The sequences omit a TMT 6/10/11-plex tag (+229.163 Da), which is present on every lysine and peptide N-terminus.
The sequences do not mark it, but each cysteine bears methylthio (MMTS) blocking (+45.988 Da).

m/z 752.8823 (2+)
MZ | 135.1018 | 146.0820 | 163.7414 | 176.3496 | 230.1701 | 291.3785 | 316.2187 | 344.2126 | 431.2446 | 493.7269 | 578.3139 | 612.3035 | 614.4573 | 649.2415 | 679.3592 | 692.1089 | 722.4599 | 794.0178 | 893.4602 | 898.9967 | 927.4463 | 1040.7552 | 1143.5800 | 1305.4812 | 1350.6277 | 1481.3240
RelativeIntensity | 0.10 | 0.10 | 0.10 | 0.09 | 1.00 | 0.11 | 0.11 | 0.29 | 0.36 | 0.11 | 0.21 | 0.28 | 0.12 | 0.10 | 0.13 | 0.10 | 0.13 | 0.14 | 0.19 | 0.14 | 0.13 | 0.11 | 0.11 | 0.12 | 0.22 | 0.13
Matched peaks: 612.3035 y3, 927.4463 y6, 344.2126 b1, 431.2446 b2, 578.3139 b3, 679.3592 b4, 893.4602 b6, 316.2187 a1, 230.1701 intact tag
Proposed peptides:
- NSFTVDCSK (confidence 0.99)
PTMs: only the fixed ones | Error: +2.2 ppm | Share of listed intensity explained: 57% | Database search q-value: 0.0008 | Protein: Filamin C (FLNC, A0A5F9DNN5) | Position in protein: 2557-2565 | Taxon: Oryctolagus cuniculus | Residues the ladder does not order: V5-D6, C7-K9

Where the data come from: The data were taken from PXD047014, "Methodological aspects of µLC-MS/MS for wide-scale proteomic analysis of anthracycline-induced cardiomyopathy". organism=Oryctolagus cuniculus. LV myocardium lysed in SDC/urea, TCEP/MMTS, acetone precipitation, Lys-C/trypsin digestion, TMT 10-plex labelling and pooling, high-pH reversed-phase fractionation, microflow (HALO C18, 1 mm) or nanoflow LC on Q Exactive Plus, positive mode MS2. The proteins had been digested by trypsin. Fragmentation mode: HCD.